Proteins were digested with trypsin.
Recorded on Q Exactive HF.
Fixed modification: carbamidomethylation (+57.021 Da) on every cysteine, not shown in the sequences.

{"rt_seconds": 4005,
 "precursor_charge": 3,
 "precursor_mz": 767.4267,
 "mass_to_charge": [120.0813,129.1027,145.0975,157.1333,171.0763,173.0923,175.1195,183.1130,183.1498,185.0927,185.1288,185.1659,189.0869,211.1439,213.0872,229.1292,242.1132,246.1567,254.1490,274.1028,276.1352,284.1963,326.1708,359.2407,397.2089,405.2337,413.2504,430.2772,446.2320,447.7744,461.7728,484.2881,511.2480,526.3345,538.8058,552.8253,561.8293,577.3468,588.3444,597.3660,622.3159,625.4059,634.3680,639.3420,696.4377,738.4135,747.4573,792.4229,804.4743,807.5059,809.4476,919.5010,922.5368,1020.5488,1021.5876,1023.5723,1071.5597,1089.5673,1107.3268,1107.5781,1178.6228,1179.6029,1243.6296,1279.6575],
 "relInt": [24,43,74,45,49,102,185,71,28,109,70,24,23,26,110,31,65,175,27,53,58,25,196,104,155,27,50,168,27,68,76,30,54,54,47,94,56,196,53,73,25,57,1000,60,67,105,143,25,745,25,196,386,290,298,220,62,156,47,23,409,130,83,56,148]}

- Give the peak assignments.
  y1 +R 175.1195 | y2 +A 246.1567 | y3 +I 359.2407 | y4 +A 430.2772 | y5 +F 577.3468 | y6 +G 634.3680 | y7 +I 747.4573 | y8 +G 804.4743 | y9 +D 919.5010 | y10 +T 1020.5488 | y11 +S 1107.5781 | y12 +A 1178.6228 | y13 +T 1279.6575 | b2 +DP 213.0872 | b3 +L 326.1708 | b4 +A 397.2089 | b5 +N 511.2480 | b6 +K 639.3420 | b7 +V 738.4135 | b8 +A 809.4476 | b8 2+ 405.2337 | b9 +L 922.5368 | b9 2+ 461.7728 | b11 2+ +VT 561.8293 | y2-NH3 229.1292 | y4-NH3 413.2504 | y11-H2O 1089.5673 | b6-NH3 622.3159 | b8-NH3 792.4229 | b11-H2O 2+ 552.8253 | b12-H2O 2+ 588.3444 | a2 185.0927 | int TA-CO 145.0975 | int LA-CO 157.1333 | int ST-H2O 171.0763 | int TA 173.0923 | int PL-CO 183.1498 | int LA 185.1288 | int ST 189.0869 | int PL 211.1439 | int TDG 274.1028 | int GFA 276.1352 | int VAL 284.1963 | immonium F 120.0813

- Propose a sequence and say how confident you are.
  * DPLANKVALVTASTDGIGFAIAR | 99%

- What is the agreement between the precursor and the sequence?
  With a calculated m/z of 767.4251, the error comes to +2.0 ppm.

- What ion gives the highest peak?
  The signal at m/z 634.3680 is annotated y6: the last 6 residues (GFAIAR), charge 1+.

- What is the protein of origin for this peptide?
  Dehydrogenase/reductase SDR family member 4 (DHRS4, Q9BTZ2), residues 28 to 50.

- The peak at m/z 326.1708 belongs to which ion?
  m/z 326.1708: b3, the first 3 residues (DPL), charge 1+.